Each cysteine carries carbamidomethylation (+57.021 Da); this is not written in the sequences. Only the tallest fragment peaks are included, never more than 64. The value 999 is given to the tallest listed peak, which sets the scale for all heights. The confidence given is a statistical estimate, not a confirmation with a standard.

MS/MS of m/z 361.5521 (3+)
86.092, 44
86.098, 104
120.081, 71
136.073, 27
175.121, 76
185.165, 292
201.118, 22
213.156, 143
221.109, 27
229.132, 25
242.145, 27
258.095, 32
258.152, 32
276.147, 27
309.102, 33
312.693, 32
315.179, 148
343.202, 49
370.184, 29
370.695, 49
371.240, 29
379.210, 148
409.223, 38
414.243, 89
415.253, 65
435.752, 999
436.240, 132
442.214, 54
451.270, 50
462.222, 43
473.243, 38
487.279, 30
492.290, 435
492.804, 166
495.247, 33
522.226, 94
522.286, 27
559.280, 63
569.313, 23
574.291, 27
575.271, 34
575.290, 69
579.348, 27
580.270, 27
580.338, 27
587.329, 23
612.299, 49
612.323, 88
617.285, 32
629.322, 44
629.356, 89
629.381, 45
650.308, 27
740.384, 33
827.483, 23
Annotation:
175.121	y1
629.356	y5
315.179	y5++
379.210	y6++
435.752	y7++
492.290	y8++
213.156	b2
612.323	y5-NH3
740.384	y6-NH3
370.695	y6-NH3++
185.165	a2
86.098	Imm-L/I
Putative peptide: VLIQPSNRR, 99%
Mods: none
Molecular formula: C46H83N17O13
Calculated monoisotopic mass: 1081.6356 Da
Precursor mass error: -1.1 ppm
Share of listed intensity explained: 58%
Bonds covered: 5 of 8
Protein's organism: Homo sapiens
Observed mass: 1081.634 Da
Residues the ladder does not order: P5-R8

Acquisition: The sample material stems from Homo sapiens. Proteolytic enzyme: trypsin. Instrument for these spectra: TripleTOF 5600.